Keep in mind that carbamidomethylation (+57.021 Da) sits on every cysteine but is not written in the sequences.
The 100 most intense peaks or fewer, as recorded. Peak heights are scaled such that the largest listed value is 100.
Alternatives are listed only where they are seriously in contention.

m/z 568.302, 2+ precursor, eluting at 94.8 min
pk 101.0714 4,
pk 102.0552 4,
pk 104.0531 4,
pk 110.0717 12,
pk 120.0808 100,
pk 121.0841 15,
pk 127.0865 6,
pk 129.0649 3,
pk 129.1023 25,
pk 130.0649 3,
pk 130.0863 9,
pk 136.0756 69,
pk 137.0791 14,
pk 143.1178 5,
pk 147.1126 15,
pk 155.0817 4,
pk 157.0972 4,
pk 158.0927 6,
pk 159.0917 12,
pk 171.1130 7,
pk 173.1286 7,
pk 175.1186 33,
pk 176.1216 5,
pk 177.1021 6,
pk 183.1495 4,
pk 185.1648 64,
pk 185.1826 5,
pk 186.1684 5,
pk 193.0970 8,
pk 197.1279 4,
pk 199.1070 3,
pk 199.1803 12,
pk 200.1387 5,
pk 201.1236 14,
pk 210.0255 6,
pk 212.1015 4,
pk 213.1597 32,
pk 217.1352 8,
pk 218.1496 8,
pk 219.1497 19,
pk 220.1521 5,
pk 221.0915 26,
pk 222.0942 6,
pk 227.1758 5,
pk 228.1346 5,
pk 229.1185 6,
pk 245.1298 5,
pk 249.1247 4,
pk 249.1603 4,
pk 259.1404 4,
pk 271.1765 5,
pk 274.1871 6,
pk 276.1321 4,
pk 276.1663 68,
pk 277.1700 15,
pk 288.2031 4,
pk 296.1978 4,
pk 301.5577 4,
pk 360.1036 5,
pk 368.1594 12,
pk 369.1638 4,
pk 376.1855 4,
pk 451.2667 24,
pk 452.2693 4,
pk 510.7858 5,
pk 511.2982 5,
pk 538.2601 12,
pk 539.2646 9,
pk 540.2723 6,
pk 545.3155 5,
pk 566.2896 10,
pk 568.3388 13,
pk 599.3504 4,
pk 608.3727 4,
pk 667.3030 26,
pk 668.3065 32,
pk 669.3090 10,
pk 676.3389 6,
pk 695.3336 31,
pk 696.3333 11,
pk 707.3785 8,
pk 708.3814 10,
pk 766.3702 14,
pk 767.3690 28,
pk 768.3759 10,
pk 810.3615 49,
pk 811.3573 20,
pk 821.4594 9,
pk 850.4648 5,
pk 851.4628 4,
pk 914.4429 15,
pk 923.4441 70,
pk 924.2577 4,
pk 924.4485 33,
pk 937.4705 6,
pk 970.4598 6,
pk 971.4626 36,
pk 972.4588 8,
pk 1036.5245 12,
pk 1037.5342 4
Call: VLLDEDYLR
Probability: 0.99
Modifications: none; Chemical formula: C51H82N12O17; Calculated mass: 1134.5921 Da; Share of listed intensity explained: 37%; Cleavages seen: 8 of 8; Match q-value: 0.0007; From protein: Uncharacterized protein (DPMN_173963, A0A9D4II46); Location: 14-22; Observed mass: 1134.589 Da; Order taken from the database: none
Labelled peaks: 175.1186 y1, 288.2031 y2, 451.2667 y3, 566.2896 y4, 695.3336 y5, 810.3615 y6, 923.4441 y7, 1036.5245 y8, 213.1597 b2, 158.0927 y1-NH3, 271.1765 y2-NH3, 185.1648 a2, 360.1036 int. DED, 102.0552 imm E, 136.0756 imm Y, 137.0791 imm Y isotope, 176.1216 y1 isotope, 186.1684 a2 isotope, 452.2693 y3 isotope, 696.3333 y5 isotope, 924.4485 y7 isotope, 1037.5342 y8 isotope

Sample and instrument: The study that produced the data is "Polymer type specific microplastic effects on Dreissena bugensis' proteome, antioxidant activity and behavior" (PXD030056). Taxonomy: Dreissena rostriformis bugensis. Recorded for this sample: material: digestive gland. The digest was prepared with trypsin. Mass spectrometer: Q Exactive HF-X.